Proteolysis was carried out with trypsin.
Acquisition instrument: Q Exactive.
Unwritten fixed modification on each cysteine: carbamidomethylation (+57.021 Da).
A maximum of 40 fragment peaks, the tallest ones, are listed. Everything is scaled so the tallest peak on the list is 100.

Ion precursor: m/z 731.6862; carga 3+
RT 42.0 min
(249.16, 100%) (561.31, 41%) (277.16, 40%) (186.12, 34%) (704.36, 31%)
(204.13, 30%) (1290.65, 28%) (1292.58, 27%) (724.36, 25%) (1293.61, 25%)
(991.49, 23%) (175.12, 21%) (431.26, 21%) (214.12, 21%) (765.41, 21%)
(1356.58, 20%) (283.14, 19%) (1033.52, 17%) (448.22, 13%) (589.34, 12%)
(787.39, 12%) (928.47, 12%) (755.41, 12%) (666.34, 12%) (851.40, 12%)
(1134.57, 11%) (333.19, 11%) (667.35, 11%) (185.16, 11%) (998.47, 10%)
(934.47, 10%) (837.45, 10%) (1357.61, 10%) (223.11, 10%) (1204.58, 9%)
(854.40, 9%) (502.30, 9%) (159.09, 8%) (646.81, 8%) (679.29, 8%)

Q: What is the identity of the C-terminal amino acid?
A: Lysine (K).

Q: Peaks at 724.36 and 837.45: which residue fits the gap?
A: Observed 113.09, residue mass 113.08, matched to leucine or isoleucine (L/I).

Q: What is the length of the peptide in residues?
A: The peptide has 20 residues.

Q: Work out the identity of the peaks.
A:
y2 +GK: 204.13
y5 +GGL: 431.26
y6 +A: 502.30
y7 +S: 589.34
y8 +D: 704.36
y9 +M(+15.99): 851.40
y10 +F: 998.47
y13 +PNM(+15.99): 1356.58
b2 +IY: 277.16
b6: 724.36
b7 +I: 837.45
y2-H2O: 186.12
y10-CH4SO: 934.47
a2: 249.16
int FGK: 333.19
int FGKD: 448.22

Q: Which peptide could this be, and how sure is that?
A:
  IYFGKDIPNM(+15.99)FM(+15.99)DSAGGLGK: 0.99

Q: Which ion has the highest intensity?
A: m/z 249.16 is identified as a2, representing the first 2 residues (IY), charge 1+, minus CO.

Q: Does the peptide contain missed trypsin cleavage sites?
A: 1 left uncut: after K5.